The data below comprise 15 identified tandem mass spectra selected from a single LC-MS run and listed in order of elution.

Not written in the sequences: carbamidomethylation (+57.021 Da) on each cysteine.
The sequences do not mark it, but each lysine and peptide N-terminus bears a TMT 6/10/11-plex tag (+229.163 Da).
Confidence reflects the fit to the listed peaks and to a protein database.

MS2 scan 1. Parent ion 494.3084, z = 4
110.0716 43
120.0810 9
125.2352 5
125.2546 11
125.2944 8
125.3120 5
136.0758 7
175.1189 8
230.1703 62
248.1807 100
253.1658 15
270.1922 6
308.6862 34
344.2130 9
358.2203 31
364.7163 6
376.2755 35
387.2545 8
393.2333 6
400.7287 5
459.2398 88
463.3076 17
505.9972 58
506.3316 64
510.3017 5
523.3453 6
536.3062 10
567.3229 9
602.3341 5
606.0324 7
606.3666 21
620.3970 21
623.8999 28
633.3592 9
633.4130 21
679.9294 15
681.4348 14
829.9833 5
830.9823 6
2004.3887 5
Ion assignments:
| m/z | ion |
|---|---|
| 376.2755 | y_1 |
| 523.3453 | y_2 |
| 620.3970 | y_3 |
| 623.8999 | y_7 2+ |
| 505.9972 | y_9 3+ |
| 344.2130 | b_1 |
| 459.2398 | b_2 |
| 364.7163 | b_4 2+ |
| 120.0810 | immonium F |
| 230.1703 | cleaved tag |
| 506.3316 | y_9 3+ iso1 |
Peptide call: NDLRPATKPFK
Estimated probability: 99%
Calculated monoisotopic mass: 1973.2031 Da
Organism: Gadus morhua
Precursor neutral mass: 1973.204 Da

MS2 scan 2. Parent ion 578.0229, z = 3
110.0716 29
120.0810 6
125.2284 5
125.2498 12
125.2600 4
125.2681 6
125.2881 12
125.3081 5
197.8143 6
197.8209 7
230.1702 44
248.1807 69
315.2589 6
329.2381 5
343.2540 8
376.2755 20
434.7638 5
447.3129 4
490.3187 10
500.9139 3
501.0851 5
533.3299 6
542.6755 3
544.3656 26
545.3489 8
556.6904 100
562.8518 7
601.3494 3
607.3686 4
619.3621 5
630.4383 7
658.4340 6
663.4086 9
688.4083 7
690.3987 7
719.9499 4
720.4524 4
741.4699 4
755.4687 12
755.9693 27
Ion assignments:
| m/z | ion |
|---|---|
| 376.2755 | y_1 |
| 447.3129 | y_2 |
| 544.3656 | y_3 |
| 343.2540 | b_1 |
| 545.3489 | b_3 |
| 658.4340 | b_4 |
| 741.4699 | b_5-CH4SO |
| 315.2589 | a_1 |
| 630.4383 | a_4 |
| 556.6904 | parent-CH4SO 3+ |
| 230.1702 | cleaved tag |
Peptide call: ITTIM[Oxidation]LNRPAK
Estimated probability: 90%
Calculated monoisotopic mass: 1731.0483 Da
Organism: Gadus morhua
Precursor neutral mass: 1731.047 Da

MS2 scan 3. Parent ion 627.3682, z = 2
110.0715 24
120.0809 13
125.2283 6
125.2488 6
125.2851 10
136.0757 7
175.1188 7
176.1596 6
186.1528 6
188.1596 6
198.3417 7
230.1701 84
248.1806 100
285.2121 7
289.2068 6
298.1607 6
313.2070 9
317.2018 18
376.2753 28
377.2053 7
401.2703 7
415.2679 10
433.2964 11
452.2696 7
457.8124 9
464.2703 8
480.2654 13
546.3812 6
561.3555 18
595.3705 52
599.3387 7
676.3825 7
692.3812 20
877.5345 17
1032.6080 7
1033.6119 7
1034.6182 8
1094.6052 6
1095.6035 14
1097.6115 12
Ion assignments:
| m/z | ion |
|---|---|
| 376.2753 | y_1 |
| 433.2964 | y_2 |
| 561.3555 | y_3 |
| 676.3825 | y_4 |
| 317.2018 | b_1 |
| 464.2703 | b_2 |
| 692.3812 | b_4 |
| 289.2068 | a_1 |
| 120.0809 | immonium F |
| 230.1701 | cleaved tag |
Peptide call: SFLDQGK picked at isotope +1
Estimated probability: 90%
Calculated monoisotopic mass: 1251.7229 Da
Precursor neutral mass: 1252.722 Da (M+1 peak)

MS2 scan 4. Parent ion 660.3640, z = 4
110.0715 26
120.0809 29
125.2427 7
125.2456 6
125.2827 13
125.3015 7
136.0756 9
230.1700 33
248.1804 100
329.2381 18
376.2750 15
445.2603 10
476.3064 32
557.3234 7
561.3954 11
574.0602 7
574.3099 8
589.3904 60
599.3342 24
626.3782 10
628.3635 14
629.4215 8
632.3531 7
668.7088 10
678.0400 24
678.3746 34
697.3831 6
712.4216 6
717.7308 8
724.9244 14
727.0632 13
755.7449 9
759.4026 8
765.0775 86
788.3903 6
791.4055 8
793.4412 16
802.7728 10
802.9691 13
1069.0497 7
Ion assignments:
| m/z | ion |
|---|---|
| 376.2750 | y_1 |
| 629.4215 | y_4 |
| 724.9244 | y_11 2+ |
| 802.9691 | y_13 2+ |
| 329.2381 | b_1 |
| 557.3234 | b_3 |
| 628.3635 | b_4 |
| 788.3903 | b_5 |
| 136.0756 | immonium Y |
| 230.1700 | cleaved tag |
Peptide call: VNNACM[Oxidation]VGVGYTQTLRPGVK
Estimated probability: 90%
Calculated monoisotopic mass: 2637.4137 Da
Organism: Gadus morhua
Precursor neutral mass: 2637.427 Da

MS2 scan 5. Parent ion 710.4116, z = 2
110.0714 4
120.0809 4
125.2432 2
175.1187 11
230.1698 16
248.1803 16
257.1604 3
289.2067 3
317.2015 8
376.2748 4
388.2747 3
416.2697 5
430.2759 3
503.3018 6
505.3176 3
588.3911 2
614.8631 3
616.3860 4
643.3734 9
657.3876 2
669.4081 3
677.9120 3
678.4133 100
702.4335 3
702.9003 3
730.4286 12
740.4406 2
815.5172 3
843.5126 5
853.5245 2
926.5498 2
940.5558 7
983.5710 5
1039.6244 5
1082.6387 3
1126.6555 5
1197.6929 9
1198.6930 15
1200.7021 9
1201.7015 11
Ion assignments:
| m/z | ion |
|---|---|
| 175.1187 | y_1 |
| 430.2759 | y_4 |
| 317.2015 | b_1 |
| 416.2697 | b_2 |
| 503.3018 | b_3 |
| 616.3860 | b_4 |
| 730.4286 | b_5 |
| 843.5126 | b_6 |
| 257.1604 | y_2-NH3 |
| 740.4406 | y_7-CH4SO |
| 853.5245 | y_8-CH4SO |
| 940.5558 | y_9-CH4SO |
| 1039.6244 | y_10-CH4SO |
| 926.5498 | b_7-CH4SO |
| 983.5710 | b_8-CH4SO |
| 1082.6387 | b_9-CH4SO |
| 289.2067 | a_1 |
| 388.2747 | a_2 |
| 588.3911 | a_4 |
| 702.4335 | a_5 |
| 815.5172 | a_6 |
| 678.4133 | parent-CH4SO 2+ |
| 230.1698 | cleaved tag |
Peptide call: SVSINLM[Oxidation]GVVR
Estimated probability: 99%
Calculated monoisotopic mass: 1418.8118 Da
Organism: Gadus morhua
Precursor neutral mass: 1418.809 Da

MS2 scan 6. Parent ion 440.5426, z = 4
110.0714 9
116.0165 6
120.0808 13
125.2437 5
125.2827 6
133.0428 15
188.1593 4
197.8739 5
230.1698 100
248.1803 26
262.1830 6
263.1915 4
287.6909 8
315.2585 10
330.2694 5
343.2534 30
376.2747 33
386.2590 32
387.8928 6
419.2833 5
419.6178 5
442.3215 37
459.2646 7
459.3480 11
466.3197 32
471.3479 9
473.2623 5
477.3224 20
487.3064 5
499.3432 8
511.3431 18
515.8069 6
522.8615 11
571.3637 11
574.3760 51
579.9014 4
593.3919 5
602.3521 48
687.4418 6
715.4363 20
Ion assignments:
| m/z | ion |
|---|---|
| 376.2747 | y_1 |
| 477.3224 | y_2 |
| 574.3760 | y_3 |
| 287.6909 | y_3 2+ |
| 466.3197 | y_4 2+ |
| 522.8615 | y_5 2+ |
| 343.2534 | b_1 |
| 442.3215 | b_2 |
| 602.3521 | b_3 |
| 715.4363 | b_4 |
| 593.3919 | b_6 2+ |
| 315.2585 | a_1 |
| 687.4418 | a_4 |
| 471.3479 | int(LK) |
| 133.0428 | immonium C(cam) |
| 230.1698 | cleaved tag |
Peptide call: IVCLLKPTK
Estimated probability: 99%
Calculated monoisotopic mass: 1758.1410 Da
Organism: Gadus morhua
Precursor neutral mass: 1758.141 Da

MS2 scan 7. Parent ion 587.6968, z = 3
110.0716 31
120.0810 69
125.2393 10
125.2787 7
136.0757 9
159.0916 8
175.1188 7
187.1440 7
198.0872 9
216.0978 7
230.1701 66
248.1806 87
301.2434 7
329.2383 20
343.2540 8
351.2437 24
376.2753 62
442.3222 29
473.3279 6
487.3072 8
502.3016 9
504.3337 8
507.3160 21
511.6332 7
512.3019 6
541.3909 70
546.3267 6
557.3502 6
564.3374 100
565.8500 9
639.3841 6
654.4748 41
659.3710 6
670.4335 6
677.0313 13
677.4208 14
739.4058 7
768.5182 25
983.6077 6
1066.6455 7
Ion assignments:
| m/z | ion |
|---|---|
| 376.2753 | y_1 |
| 507.3160 | y_2 |
| 564.3374 | y_3 |
| 677.4208 | y_4 |
| 329.2383 | b_1 |
| 442.3222 | b_2 |
| 541.3909 | b_3 |
| 654.4748 | b_4 |
| 768.5182 | b_5 |
| 983.6077 | b_8 |
| 546.3267 | y_3-H2O |
| 1066.6455 | b_9-H2O |
| 301.2434 | a_1 |
| 198.0872 | int(NT-H2O) |
| 216.0978 | int(NT) |
| 230.1701 | cleaved tag |
Peptide call: VLVINTGGTIGMK
Estimated probability: 99%
Calculated monoisotopic mass: 1760.0636 Da
Precursor neutral mass: 1760.069 Da

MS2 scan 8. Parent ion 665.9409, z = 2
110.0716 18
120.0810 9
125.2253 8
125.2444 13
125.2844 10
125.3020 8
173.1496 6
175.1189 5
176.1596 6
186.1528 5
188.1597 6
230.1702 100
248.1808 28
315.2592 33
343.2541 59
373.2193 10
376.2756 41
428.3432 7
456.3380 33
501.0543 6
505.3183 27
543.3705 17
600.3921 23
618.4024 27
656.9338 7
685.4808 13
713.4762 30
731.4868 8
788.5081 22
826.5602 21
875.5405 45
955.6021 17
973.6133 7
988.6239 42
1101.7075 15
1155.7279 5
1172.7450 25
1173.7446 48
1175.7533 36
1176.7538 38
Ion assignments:
| m/z | ion |
|---|---|
| 376.2756 | y_1 |
| 505.3183 | y_2 |
| 618.4024 | y_3 |
| 731.4868 | y_4 |
| 788.5081 | y_5 |
| 875.5405 | y_6 |
| 988.6239 | y_7 |
| 343.2541 | b_1 |
| 456.3380 | b_2 |
| 543.3705 | b_3 |
| 600.3921 | b_4 |
| 713.4762 | b_5 |
| 826.5602 | b_6 |
| 955.6021 | b_7 |
| 315.2592 | a_1 |
| 428.3432 | a_2 |
| 685.4808 | a_5 |
| 656.9338 | parent-H2O 2+ |
| 230.1702 | cleaved tag |
Peptide call: LLSGLLEK
Estimated probability: 99%
Calculated monoisotopic mass: 1329.8637 Da
Organism: Gadus morhua
Precursor neutral mass: 1329.867 Da

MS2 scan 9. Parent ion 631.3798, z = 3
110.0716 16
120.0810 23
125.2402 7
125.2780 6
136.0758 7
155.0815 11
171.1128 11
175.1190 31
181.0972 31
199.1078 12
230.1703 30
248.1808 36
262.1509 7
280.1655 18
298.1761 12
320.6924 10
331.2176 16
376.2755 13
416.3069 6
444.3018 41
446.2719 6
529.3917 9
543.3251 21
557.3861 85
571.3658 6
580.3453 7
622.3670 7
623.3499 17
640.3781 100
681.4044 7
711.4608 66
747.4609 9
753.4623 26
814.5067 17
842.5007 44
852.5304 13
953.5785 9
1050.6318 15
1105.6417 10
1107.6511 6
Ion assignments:
| m/z | ion |
|---|---|
| 175.1190 | y_1 |
| 446.2719 | y_4 |
| 543.3251 | y_5 |
| 640.3781 | y_6 |
| 320.6924 | y_6 2+ |
| 753.4623 | y_7 |
| 852.5304 | y_8 |
| 953.5785 | y_9 |
| 1050.6318 | y_10 |
| 331.2176 | b_1 |
| 444.3018 | b_2 |
| 557.3861 | b_3 |
| 711.4608 | b_5 |
| 842.5007 | b_6 |
| 622.3670 | y_6-H2O |
| 623.3499 | y_6-NH3 |
| 416.3069 | a_2 |
| 529.3917 | a_3 |
| 814.5067 | a_6 |
| 155.0815 | int(PG) |
| 171.1128 | int(GL) |
| 181.0972 | int(PT-H2O) |
| 199.1078 | int(PT) |
| 280.1655 | int(PTV-H2O) |
| 298.1761 | int(PTV) |
| 230.1703 | cleaved tag |
Peptide call: TIIPGMPTVIPPGLTR
Estimated probability: 99%
Calculated monoisotopic mass: 1891.1168 Da
Organism: Gadus morhua
Precursor neutral mass: 1891.118 Da

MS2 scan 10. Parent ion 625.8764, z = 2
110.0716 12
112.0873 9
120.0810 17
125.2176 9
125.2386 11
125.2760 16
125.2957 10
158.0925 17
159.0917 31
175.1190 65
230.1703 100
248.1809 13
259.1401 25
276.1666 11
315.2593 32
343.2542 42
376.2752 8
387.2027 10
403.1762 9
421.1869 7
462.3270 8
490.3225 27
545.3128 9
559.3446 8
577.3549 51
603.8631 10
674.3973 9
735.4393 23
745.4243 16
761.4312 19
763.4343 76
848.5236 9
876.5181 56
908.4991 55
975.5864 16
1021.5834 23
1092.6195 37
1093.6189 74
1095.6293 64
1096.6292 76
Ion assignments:
| m/z | ion |
|---|---|
| 175.1190 | y_1 |
| 276.1666 | y_2 |
| 674.3973 | y_5 |
| 761.4312 | y_6 |
| 908.4991 | y_7 |
| 343.2542 | b_1 |
| 490.3225 | b_2 |
| 577.3549 | b_3 |
| 763.4343 | b_4 |
| 876.5181 | b_5 |
| 975.5864 | b_6 |
| 158.0925 | y_1-NH3 |
| 259.1401 | y_2-NH3 |
| 559.3446 | b_3-H2O |
| 745.4243 | b_4-H2O |
| 315.2593 | a_1 |
| 462.3270 | a_2 |
| 735.4393 | a_4 |
| 848.5236 | a_5 |
| 387.2027 | int(SWL) |
| 403.1762 | int(FSW-H2O) |
| 421.1869 | int(FSW) |
| 112.0873 | immonium R-NH3 |
| 120.0810 | immonium F |
| 159.0917 | immonium W |
| 230.1703 | cleaved tag |
Peptide call: LFSWLVTR
Estimated probability: 99%
Calculated monoisotopic mass: 1249.7386 Da
Organism: Gadus morhua
Precursor neutral mass: 1249.738 Da

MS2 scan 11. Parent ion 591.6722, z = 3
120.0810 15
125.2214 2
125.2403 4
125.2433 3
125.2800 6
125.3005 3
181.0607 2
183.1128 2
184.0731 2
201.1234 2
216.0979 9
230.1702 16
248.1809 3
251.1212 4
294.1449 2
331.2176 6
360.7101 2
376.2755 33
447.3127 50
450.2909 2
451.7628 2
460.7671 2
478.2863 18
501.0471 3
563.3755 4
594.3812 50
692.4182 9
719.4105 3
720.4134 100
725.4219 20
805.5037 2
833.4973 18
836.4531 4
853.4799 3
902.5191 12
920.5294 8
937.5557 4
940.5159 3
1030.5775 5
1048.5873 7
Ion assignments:
| m/z | ion |
|---|---|
| 376.2755 | y_1 |
| 447.3127 | y_2 |
| 594.3812 | y_3 |
| 725.4219 | y_4 |
| 853.4799 | y_5 |
| 940.5159 | y_6 |
| 331.2176 | b_1 |
| 478.2863 | b_2 |
| 720.4134 | b_4 |
| 833.4973 | b_5 |
| 920.5294 | b_6 |
| 1048.5873 | b_7 |
| 836.4531 | y_5-NH3 |
| 902.5191 | b_6-H2O |
| 1030.5775 | b_7-H2O |
| 450.2909 | a_2 |
| 563.3755 | a_3 |
| 692.4182 | a_4 |
| 805.5037 | a_5 |
| 183.1128 | int(IS-H2O) |
| 201.1234 | int(IS) |
| 216.0979 | int(SQ) |
| 120.0810 | immonium F |
| 230.1702 | cleaved tag |
Peptide call: TFLEISQMFAK
Estimated probability: 99%
Calculated monoisotopic mass: 1771.9948 Da
Organism: Gadus morhua
Precursor neutral mass: 1771.995 Da

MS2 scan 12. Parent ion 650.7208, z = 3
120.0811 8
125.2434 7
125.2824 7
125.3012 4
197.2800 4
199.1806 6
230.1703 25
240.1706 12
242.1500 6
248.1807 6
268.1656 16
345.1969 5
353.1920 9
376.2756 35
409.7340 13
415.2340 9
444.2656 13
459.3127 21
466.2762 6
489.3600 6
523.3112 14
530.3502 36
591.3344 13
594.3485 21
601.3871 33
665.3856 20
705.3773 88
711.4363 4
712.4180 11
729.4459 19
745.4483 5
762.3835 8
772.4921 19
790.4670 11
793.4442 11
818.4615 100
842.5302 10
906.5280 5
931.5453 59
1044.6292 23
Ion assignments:
| m/z | ion |
|---|---|
| 376.2756 | y_1 |
| 523.3112 | y_2 |
| 594.3485 | y_3 |
| 665.3856 | y_4 |
| 793.4442 | y_5 |
| 906.5280 | y_6 |
| 345.1969 | b_1 |
| 444.2656 | b_2 |
| 591.3344 | b_3 |
| 705.3773 | b_4 |
| 818.4615 | b_5 |
| 931.5453 | b_6 |
| 1044.6292 | b_7 |
| 459.3127 | y_2-CH4SO |
| 530.3502 | y_3-CH4SO |
| 601.3871 | y_4-CH4SO |
| 729.4459 | y_5-CH4SO |
| 842.5302 | y_6-CH4SO |
| 790.4670 | a_5 |
| 242.1500 | int(IQ) |
| 120.0811 | immonium F |
| 230.1703 | cleaved tag |
Peptide call: DVFNLLLIQAAM[Oxidation]K
Estimated probability: 99%
Calculated monoisotopic mass: 1949.1426 Da
Organism: Gadus morhua
Precursor neutral mass: 1949.141 Da

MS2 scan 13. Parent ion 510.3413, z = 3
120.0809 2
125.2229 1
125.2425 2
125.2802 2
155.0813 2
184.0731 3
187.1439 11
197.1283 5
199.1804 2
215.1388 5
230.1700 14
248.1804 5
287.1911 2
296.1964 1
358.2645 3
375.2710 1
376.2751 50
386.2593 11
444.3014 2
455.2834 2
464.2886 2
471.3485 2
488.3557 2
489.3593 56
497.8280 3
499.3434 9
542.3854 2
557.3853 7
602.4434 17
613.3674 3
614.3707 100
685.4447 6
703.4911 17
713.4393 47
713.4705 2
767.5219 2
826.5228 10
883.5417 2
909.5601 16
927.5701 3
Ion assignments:
| m/z | ion |
|---|---|
| 376.2751 | y_1 |
| 489.3593 | y_2 |
| 602.4434 | y_3 |
| 703.4911 | y_4 |
| 287.1911 | b_1 |
| 386.2593 | b_2 |
| 499.3434 | b_3 |
| 614.3707 | b_4 |
| 713.4393 | b_5 |
| 826.5228 | b_6 |
| 927.5701 | b_7 |
| 909.5601 | b_7-H2O |
| 358.2645 | a_2 |
| 471.3485 | a_3 |
| 685.4447 | a_5 |
| 187.1439 | int(LT-CO) |
| 197.1283 | int(LT-H2O) |
| 215.1388 | int(LT) |
| 230.1700 | cleaved tag |
Peptide call: GVIDVLTLLK
Estimated probability: 99%
Calculated monoisotopic mass: 1528.0006 Da
Organism: Gadus morhua
Precursor neutral mass: 1528.002 Da

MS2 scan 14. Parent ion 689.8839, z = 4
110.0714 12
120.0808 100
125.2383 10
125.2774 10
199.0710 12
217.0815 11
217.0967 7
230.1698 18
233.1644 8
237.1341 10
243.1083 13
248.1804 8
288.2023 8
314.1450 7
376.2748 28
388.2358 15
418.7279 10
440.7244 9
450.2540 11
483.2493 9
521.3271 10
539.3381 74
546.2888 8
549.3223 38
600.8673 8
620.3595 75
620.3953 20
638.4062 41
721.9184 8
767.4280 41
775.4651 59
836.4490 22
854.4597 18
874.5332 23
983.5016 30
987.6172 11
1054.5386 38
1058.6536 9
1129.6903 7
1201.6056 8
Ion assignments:
| m/z | ion |
|---|---|
| 376.2748 | y_1 |
| 539.3381 | y_2 |
| 638.4062 | y_3 |
| 775.4651 | y_4 |
| 388.2358 | y_4 2+ |
| 874.5332 | y_5 |
| 987.6172 | y_6 |
| 1058.6536 | y_7 |
| 1129.6903 | y_8 |
| 600.8673 | y_9 2+ |
| 721.9184 | y_11 2+ |
| 450.2540 | b_2 |
| 549.3223 | b_3 |
| 620.3595 | b_4 |
| 767.4280 | b_5 |
| 854.4597 | b_6 |
| 983.5016 | b_7 |
| 1054.5386 | b_8 |
| 1201.6056 | b_9 |
| 620.3953 | y_3-H2O |
| 836.4490 | b_6-H2O |
| 521.3271 | a_3 |
| 199.0710 | int(SE-H2O) |
| 217.0815 | int(SE) |
| 237.1341 | int(VH) |
| 243.1083 | int(NQ) |
| 314.1450 | int(NQA) |
| 110.0714 | immonium H |
| 120.0808 | immonium F |
| 230.1698 | cleaved tag |
Peptide call: YGVAFSEAFLNQAAALVHVYK
Estimated probability: 99%
Calculated monoisotopic mass: 2755.5103 Da
Precursor neutral mass: 2755.506 Da

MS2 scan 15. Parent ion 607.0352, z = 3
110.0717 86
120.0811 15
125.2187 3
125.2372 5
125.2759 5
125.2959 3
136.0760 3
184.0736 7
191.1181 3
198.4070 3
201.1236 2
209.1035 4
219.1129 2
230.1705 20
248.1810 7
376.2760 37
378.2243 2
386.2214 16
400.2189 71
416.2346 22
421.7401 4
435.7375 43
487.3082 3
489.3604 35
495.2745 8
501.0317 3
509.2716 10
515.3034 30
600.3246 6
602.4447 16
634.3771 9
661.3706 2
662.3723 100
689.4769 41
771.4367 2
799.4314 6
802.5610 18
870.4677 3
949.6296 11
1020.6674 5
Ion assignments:
| m/z | ion |
|---|---|
| 376.2760 | y_1 |
| 489.3604 | y_2 |
| 602.4447 | y_3 |
| 689.4769 | y_4 |
| 802.5610 | y_5 |
| 949.6296 | y_6 |
| 1020.6674 | y_7 |
| 416.2346 | b_2 |
| 515.3034 | b_3 |
| 662.3723 | b_4 |
| 799.4314 | b_5 |
| 400.2189 | b_5 2+ |
| 870.4677 | b_6 |
| 435.7375 | b_6 2+ |
| 509.2716 | b_7 2+ |
| 600.3246 | b_9-H2O 2+ |
| 487.3082 | a_3 |
| 634.3771 | a_4 |
| 771.4367 | a_5 |
| 191.1181 | int(AF-CO) |
| 201.1236 | int(LS) |
| 209.1035 | int(HA) |
| 219.1129 | int(AF) |
| 110.0717 | immonium H |
| 120.0811 | immonium F |
| 230.1705 | cleaved tag |
Peptide call: ADVFHAFLSLLK
Estimated probability: 99%
Calculated monoisotopic mass: 1818.0809 Da
Organism: Gadus morhua
Precursor neutral mass: 1818.084 Da

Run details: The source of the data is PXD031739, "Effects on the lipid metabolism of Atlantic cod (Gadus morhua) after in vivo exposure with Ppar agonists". Sample species: Gadus morhua. Juvenile male Atlantic cod were injected with the Ppar agonists WY-14,643 or GW501516 at low and high dose, or with solvent control. Liver proteomics with TMT 10-plex labelling was used to study effects on lipid metabolism. Liver lysed in urea, trypsin digested, TMT 10-plex labelled, high-pH reversed-phase fractionated into 8 fractions, 2-hour nano-LC gradient, Q Exactive HF. Recorded for this sample: material: liver. Enzyme: trypsin. Which fragmentation method? HCD.